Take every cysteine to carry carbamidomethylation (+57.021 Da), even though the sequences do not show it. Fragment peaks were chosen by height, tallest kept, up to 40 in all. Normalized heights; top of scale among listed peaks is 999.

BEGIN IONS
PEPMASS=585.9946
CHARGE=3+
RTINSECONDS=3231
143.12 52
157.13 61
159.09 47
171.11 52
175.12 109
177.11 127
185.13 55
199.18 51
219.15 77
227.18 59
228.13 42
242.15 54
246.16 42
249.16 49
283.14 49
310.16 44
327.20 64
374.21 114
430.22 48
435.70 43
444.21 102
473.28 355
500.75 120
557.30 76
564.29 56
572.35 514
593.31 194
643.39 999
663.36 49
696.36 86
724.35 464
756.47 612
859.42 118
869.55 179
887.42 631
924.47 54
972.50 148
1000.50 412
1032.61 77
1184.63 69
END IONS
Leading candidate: NRPPGAMYLLAVVQAR (firm, 99%)
Mods: none; Elemental formula: C78H130N24O20S; Monoisotopic mass: 1754.9614 Da; Precursor error: +0.3 ppm; Matched intensity: 90%; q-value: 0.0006; Species: Drosophila melanogaster; Specificity: one end was not made by the enzyme; Residues the ladder does not order: N1-A6
Fragment matches: 175.12 y1, 246.16 y2, 374.21 y3, 473.28 y4, 572.35 y5, 643.39 y6, 756.47 y7, 869.55 y8, 1032.61 y9, 593.31 b6, 724.35 b7, 887.42 b8, 444.21 b8++, 1000.50 b9, 500.75 b9++, 557.30 b10++, 1184.63 b11, 435.70 b8-NH3++, 696.36 a7, 859.42 a8, 972.50 a9, 143.12 int AV-CO, 157.13 int LA-CO, 171.11 int AV, 185.13 int LA, 199.18 int LL-CO, 227.18 int LL, 228.13 int VQ, 327.20 int VVQ

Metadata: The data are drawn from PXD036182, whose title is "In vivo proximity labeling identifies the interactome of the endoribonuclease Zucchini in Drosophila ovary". The origin of the sample is Drosophila melanogaster. Sample details: material: ovary; extract: streptavidin-enriched biotinylated peptides. Enzymatic digestion was performed using trypsin. Fragment spectra were generated by HCD and measured on Orbitrap Eclipse.